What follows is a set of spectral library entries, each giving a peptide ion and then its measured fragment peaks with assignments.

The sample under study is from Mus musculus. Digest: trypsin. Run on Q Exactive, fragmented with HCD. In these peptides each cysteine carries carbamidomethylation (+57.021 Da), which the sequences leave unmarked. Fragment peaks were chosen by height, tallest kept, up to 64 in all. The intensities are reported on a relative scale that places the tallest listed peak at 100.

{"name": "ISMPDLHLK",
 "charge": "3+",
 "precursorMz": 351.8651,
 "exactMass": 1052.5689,
 "mz": [84.081, 86.097, 86.105, 87.055, 87.079, 89.076, 90.233, 92.168, 101.060, 104.053, 110.049, 110.072, 119.332, 120.081, 129.102, 130.065, 130.086, 143.081, 147.113, 173.128, 176.407, 187.109, 191.085, 199.131, 201.123, 213.087, 219.079, 223.156, 226.280, 251.150, 256.108, 257.895, 260.197, 322.024, 334.810, 343.363, 347.511, 361.714, 365.240, 397.255, 463.229, 510.339, 576.313, 625.365, 649.893, 649.985, 722.417],
 "ab": [9, 100, 2, 2, 1, 2, 1, 9, 2, 12, 1, 9, 1, 4, 4, 2, 3, 35, 9, 7, 1, 2, 20, 2, 4, 3, 4, 2, 1, 5, 1, 2, 3, 2, 2, 2, 1, 19, 2, 3, 6, 4, 3, 5, 3, 2, 17],
 "assignment": ["imm K-NH3", "imm L/I", "", "", "", "", "", "", "", "imm M", "", "imm H", "", "", "y1-H2O+", "", "y1-NH3+", "", "y1+", "a2+", "", "", "SM-CO internal", "y3++", "b2+", "PD internal", "SM internal", "LH-CO internal", "", "LH internal", "", "", "y2+", "", "", "", "", "y6++", "", "y3+", "PDLH internal", "y4+", "PDLHL internal", "y5+", "", "", "y6+"]}
Reliability: 99%